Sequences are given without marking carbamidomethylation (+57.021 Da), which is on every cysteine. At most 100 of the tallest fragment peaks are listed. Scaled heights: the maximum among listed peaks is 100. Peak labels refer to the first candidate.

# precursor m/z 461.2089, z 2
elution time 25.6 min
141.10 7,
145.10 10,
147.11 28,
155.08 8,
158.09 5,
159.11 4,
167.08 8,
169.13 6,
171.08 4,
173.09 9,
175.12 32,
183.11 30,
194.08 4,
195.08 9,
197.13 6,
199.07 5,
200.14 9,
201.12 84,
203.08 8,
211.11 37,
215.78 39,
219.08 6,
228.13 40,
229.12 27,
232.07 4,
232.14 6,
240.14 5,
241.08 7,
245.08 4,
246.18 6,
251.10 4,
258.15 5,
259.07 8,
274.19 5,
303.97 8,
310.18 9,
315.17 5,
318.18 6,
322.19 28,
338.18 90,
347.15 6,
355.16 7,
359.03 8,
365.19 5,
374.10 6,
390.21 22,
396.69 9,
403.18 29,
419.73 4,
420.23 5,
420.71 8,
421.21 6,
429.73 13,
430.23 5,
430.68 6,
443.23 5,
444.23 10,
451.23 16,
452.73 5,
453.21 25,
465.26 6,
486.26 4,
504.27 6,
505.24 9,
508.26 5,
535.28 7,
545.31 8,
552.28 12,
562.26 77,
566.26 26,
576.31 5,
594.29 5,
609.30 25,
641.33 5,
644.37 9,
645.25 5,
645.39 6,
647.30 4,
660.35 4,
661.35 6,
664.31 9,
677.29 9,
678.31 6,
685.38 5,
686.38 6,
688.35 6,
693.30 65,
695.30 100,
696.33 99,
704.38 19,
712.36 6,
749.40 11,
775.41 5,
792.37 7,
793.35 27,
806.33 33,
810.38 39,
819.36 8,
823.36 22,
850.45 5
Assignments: 175.12 y1, 390.21 y3, 505.24 y4, 562.26 y5, 693.30 y6, 347.15 y6++, 229.12 b2, 158.09 y1-NH3, 211.11 b2-H2O, 201.12 a2
Possible sequences: {"DLMGDQSR": "95%"}
Molecular formula: C35H60N12O15S
Mass error: +1.2 ppm
Matched intensity: 24%
Bonds covered: 5 of 7
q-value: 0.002
Taxon: Bos taurus
Observed mass: 920.403 Da
Order not shown by the fragments: D1-L2, Q6-S7
Likely also present: VQEDEFR/2 at m/z 461.72, with 228.13 b2, 322.19 y2, 451.23 y3, 566.26 y4, 695.30 y5, 823.36 y6

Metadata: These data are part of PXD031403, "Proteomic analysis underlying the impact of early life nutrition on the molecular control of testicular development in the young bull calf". Source species: Bos taurus. Cleaved with trypsin. Data were collected with HCD fragmentation on Q Exactive.